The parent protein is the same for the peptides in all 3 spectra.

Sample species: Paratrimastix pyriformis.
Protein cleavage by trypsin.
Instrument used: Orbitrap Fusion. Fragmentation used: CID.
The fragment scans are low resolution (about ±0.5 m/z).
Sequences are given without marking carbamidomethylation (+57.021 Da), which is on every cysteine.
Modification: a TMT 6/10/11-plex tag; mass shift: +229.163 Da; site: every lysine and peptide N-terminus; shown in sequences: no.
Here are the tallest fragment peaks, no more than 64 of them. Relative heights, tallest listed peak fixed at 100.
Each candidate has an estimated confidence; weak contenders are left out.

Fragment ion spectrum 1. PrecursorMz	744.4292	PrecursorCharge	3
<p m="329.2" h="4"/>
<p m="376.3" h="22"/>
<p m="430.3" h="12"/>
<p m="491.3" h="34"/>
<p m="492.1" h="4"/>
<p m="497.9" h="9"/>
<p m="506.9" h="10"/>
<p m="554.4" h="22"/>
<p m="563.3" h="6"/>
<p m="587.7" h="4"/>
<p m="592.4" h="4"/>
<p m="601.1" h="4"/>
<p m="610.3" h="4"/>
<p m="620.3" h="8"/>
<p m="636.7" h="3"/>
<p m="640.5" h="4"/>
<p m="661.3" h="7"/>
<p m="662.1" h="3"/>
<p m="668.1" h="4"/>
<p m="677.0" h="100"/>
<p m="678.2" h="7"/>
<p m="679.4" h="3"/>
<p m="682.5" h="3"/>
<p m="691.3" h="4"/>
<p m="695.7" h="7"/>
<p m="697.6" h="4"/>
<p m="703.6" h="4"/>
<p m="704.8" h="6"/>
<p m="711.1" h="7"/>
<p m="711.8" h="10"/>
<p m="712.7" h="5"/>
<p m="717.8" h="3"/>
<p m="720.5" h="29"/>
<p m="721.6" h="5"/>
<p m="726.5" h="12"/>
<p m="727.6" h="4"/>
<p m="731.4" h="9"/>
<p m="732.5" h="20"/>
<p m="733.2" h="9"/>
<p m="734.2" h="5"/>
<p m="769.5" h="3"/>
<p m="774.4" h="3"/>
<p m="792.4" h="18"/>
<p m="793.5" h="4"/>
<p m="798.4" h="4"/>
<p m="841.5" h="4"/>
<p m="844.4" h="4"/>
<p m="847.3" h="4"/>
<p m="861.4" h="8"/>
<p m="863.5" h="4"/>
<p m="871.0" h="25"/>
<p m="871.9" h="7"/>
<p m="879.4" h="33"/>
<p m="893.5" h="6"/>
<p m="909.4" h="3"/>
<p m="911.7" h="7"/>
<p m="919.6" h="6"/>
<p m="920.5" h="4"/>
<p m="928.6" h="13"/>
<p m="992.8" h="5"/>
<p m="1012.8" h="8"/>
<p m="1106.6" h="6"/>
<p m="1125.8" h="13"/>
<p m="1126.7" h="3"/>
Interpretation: SLPLASLTLNLSDWDK
Match confidence: 0.99
Peak identities: 376.3 y1 | 430.3 b2 | 491.3 y2 | 492.1 y2 M+1 | 497.9 b8-18^2+ | 506.9 b8^2+ | 640.5 b4 | 677.0 b11^2+ | 720.5 b12^2+ | 792.4 y4 | 793.5 y4 M+1 | 798.4 b6 | 861.4 y5-18 | 871.0 b14^2+ | 879.4 y5 | 911.7 b7 | 928.6 b15^2+ | 1012.8 b8 | 1106.6 y7 | 1125.8 b9 | 1126.7 b9 M+1

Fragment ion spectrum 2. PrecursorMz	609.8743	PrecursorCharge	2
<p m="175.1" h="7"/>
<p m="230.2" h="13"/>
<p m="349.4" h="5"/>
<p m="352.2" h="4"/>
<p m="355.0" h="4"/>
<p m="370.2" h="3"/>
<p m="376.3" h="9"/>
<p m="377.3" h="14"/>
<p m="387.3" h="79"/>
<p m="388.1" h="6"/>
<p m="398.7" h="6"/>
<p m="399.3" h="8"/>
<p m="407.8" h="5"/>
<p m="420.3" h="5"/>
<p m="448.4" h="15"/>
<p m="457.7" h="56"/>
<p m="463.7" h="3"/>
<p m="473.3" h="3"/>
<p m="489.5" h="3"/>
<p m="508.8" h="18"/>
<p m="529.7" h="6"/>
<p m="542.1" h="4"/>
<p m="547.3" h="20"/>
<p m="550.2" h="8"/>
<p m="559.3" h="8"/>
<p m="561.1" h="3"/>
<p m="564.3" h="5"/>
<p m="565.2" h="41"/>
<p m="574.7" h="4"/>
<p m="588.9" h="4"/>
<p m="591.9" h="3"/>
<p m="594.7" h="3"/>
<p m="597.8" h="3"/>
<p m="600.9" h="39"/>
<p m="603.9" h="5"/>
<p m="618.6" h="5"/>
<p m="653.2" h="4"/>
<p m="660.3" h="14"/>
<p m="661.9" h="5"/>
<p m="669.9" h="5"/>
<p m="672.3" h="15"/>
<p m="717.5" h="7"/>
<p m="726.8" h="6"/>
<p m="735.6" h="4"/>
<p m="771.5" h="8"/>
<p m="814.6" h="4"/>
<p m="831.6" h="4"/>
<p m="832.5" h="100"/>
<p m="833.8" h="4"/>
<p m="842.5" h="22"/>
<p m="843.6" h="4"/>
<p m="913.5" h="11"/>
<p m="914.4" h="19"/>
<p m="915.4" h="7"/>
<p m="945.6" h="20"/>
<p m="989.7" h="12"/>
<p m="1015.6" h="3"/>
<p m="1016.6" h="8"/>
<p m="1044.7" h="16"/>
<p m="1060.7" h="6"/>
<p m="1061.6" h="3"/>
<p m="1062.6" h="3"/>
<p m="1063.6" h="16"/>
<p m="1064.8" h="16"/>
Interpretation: FAVLGDLVR
Match confidence: 0.99
Peak identities: 175.1 y1 | 370.2 y3-17 | 377.3 b1 | 387.3 y3 | 420.3 a2 | 448.4 b2 | 547.3 b3 | 559.3 y5 | 600.9 prec-18^2+ | 660.3 b4 | 672.3 y6 | 717.5 b5 | 771.5 y7 | 814.6 b6-18 | 832.5 b6 | 842.5 y8 | 843.6 y8 M+1 | 945.6 b7 | 1016.6 a8 | 1044.7 b8

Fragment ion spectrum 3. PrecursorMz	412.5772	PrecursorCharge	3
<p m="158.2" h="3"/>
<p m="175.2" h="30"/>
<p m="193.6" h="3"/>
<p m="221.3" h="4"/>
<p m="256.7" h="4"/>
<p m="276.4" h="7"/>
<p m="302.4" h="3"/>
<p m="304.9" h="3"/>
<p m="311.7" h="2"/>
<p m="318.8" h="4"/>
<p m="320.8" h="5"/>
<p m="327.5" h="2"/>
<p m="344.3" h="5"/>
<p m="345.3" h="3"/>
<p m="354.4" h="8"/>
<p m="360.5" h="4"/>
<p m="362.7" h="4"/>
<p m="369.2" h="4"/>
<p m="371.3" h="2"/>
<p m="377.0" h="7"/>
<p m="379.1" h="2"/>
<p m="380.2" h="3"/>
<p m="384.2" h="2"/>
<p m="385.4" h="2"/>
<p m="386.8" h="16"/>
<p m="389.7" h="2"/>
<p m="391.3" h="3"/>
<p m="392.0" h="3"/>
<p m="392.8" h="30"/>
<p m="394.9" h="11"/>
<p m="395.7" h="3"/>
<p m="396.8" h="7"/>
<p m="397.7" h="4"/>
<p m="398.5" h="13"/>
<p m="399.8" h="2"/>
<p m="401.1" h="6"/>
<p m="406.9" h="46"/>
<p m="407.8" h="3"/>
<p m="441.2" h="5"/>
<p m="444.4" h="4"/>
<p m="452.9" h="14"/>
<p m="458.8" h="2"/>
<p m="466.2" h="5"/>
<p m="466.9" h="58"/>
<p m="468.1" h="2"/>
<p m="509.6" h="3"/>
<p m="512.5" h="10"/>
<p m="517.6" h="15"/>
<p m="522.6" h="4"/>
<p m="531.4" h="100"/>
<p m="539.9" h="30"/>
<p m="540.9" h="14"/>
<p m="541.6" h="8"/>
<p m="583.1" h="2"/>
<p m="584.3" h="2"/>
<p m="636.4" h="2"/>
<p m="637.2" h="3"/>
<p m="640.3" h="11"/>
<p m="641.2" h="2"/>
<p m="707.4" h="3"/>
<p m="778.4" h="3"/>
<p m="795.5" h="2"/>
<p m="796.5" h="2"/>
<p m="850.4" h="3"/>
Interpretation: RPIGAAHER
Match confidence: 0.99
Peak identities: 175.2 y1 | 256.7 y4^2+ | 320.8 y6^2+ | 398.5 b6^2+ | 406.9 prec-18^3+ | 441.2 y3 | 466.9 b7^2+ | 531.4 b8^2+ | 640.3 y6 | 641.2 y6 M+1 | 795.5 b6 | 850.4 y8

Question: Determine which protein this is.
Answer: F-box domain-containing protein (PAPYR_3678, A0ABQ8URD8).

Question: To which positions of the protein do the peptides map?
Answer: FAVLGDLVR (33-41), SLPLASLTLNLSDWDK (109-124), RPIGAAHER (1026-1034).

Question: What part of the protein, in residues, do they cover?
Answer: They cover 34 of 1064 residues (3%).